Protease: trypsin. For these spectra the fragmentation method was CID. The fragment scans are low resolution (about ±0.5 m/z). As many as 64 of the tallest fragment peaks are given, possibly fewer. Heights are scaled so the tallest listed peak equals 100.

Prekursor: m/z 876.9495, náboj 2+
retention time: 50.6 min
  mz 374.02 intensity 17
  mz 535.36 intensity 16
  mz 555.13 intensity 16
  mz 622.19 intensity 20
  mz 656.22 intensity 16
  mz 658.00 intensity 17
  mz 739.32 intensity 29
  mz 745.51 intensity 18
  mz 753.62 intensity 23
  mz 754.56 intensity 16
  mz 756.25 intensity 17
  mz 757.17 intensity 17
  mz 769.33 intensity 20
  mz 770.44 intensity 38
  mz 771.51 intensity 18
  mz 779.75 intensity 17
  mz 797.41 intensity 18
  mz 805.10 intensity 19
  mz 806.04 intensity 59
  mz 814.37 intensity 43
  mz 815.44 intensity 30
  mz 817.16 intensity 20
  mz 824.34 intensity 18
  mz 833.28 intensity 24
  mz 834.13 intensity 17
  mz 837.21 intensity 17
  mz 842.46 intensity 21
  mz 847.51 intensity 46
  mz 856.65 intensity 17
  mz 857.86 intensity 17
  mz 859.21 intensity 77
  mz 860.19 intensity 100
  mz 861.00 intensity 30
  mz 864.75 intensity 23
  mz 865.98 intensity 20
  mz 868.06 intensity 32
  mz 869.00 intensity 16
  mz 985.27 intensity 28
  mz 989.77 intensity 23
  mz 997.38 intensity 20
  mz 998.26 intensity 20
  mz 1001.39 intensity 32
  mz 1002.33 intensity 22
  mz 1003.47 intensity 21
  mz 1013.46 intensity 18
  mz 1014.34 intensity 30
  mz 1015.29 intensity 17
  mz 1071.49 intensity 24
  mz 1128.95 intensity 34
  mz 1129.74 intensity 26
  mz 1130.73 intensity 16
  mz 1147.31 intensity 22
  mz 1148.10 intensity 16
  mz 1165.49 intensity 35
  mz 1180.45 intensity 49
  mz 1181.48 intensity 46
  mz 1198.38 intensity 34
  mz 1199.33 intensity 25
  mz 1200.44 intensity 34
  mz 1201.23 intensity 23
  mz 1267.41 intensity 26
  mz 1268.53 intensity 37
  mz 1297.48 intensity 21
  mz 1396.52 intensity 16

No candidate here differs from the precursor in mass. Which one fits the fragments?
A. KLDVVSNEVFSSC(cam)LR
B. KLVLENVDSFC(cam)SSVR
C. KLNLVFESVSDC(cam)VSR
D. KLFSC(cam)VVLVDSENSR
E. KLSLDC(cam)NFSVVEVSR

Result: A, KLDVVSNEVFSSC(cam)LR. A count of matched b and y ions gives 10 for A, 3 for B, 1 for C, 3 for D and 2 for E.

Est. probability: 99%
Interpreted peaks:
1198.38 → y10
868.06 → precursor-H2O²⁺
739.32 → b7-NH3
1199.33 → y10 13C
1297.48 → y11
997.38 → y8
622.19 → y5
769.33 → y6
756.25 → b7 or y13²⁺
1396.52 → y12
555.13 → b5
535.36 → y4